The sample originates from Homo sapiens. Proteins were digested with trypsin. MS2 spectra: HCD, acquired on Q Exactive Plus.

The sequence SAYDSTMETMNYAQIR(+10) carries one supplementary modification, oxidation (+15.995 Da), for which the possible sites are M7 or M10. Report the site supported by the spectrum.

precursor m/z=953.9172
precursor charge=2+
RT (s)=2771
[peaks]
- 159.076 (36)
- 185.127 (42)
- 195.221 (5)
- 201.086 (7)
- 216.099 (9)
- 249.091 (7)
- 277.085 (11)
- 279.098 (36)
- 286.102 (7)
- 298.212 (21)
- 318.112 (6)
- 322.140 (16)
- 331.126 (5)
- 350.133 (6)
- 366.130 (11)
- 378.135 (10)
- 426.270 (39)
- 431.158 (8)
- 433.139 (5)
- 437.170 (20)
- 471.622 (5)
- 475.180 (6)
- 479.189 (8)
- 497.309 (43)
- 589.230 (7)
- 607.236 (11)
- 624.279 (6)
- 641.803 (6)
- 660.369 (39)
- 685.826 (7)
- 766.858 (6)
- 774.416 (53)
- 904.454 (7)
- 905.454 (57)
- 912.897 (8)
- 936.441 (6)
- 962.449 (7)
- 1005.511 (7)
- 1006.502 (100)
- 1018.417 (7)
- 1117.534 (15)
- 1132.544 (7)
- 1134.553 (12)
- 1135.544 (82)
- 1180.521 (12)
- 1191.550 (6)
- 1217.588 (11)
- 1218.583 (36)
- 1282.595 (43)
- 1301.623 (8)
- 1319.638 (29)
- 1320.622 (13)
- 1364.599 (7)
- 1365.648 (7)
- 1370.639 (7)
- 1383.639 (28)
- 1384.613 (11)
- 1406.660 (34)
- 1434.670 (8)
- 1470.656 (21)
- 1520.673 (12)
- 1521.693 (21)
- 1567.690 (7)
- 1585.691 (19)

The modification is placed on M7, which gives SAYDSTM(ox)ETMNYAQIR(+10). The ions y7 at 905.454, y8 at 1006.502 and y9 at 1135.544 fit M7 and not M10.

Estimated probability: 99%
Labelled peaks: {"y1": 185.127, "y2": 298.212, "y3": 426.270, "y4": 497.309, "y5": 660.369, "y6": 774.416, "y7": 905.454, "y8": 1006.502, "y9": 1135.544, "y10": 1282.595, "y10^2": 641.803, "y11": 1383.639, "y12": 1470.656, "y13": 1585.691, "b2": 159.076, "b3": 322.140, "b4": 437.170, "y9-H2O": 1117.534, "y10-CH4SO": 1218.583, "y11-CH4SO": 1319.638, "y12-CH4SO": 1406.660, "y13-CH4SO": 1521.693, "y13-H2O": 1567.690, "b6-H2O": 607.236, "internal TM(ox)": 249.091, "internal M(ox)E": 277.085, "internal YD": 279.098, "internal AYD": 350.133, "internal YDS": 366.130, "internal TM(ox)E": 378.135}